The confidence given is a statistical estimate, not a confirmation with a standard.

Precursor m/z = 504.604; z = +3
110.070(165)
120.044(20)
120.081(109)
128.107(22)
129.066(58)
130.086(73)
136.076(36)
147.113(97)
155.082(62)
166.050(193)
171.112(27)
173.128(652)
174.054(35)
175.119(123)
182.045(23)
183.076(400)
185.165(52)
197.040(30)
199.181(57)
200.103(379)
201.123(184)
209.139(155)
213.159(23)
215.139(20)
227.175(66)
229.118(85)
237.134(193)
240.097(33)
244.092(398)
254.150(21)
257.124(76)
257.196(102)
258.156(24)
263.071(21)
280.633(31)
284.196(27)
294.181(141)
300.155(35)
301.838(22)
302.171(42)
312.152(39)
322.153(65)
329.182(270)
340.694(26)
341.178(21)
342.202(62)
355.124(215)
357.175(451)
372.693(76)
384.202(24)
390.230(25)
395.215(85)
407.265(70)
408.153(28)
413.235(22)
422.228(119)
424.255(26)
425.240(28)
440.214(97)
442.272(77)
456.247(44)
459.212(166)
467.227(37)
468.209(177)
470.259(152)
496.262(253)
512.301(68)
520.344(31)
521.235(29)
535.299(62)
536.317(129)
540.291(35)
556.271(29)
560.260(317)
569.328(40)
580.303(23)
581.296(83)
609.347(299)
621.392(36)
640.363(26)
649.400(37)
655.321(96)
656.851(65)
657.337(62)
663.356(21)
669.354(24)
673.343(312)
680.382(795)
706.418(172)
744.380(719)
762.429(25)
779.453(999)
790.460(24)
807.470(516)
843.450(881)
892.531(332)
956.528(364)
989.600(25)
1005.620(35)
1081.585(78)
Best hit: AQGADLIVALTHM[Oxidation]R - 99%
Formula: C64H110N20O20S
Calculated monoisotopic mass: 1510.7926 Da
Share of listed intensity explained: 61%
Cleavages seen: 10 of 13
Protein match: 5'-nucleotidase (SMACR_07294, A0A8S8ZNS7)
Position in protein: 215-228
Protein's organism: Sordaria macrospora
Measured neutral mass: 1510.790 Da
Order taken from the database: A1-Q2, A4-L6
Fragment matches: H immonium 110.070, y1 175.119, b2-NH3 183.076, b2 200.103, b3-NH3 240.097, internal-GAD 244.092, b3 257.124, y2-CH4SO 258.156, y4++ 280.633, internal-IVA 284.196, internal-ADL 300.155, y2 322.153, y6-CH4SO++ 340.694, internal-DLI 342.202, internal-GADL 357.175, y6++ 372.693, y7-CH4SO++ 390.230, y3-CH4SO 395.215, y7++ 422.228, y3 459.212, y8-NH3++ 470.259, y4-CH4SO 496.262, b6 556.271, y4 560.260, y5-CH4SO 609.347, y12++ 656.851, b7 669.354, y5 673.343, y6-CH4SO 680.382, y6 744.380, y7-CH4SO 779.453, y7 843.450, y8-CH4SO 892.531, y8 956.528, y9-CH4SO 1005.620
Likely interfering peptide: HVFGVDM[Oxidation]STIIFK, 3+, precursor 503.93. Ions: y1 147.113, b2 237.134, y2 294.181, b3 384.202, y3 407.265, y4 520.344, b5 540.291, y5 621.392, b6 655.321

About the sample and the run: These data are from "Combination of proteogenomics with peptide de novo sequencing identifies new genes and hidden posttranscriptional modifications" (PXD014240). Organism of origin: Sordaria macrospora. Sample details: strain: R19027 (wild type); genotype: wild type; genome: PRJNA391581; material: mycelium; time: 7 days; medium: BMM liquid medium; method: trypsin digestion, pH 8. Proteins were digested with trypsin.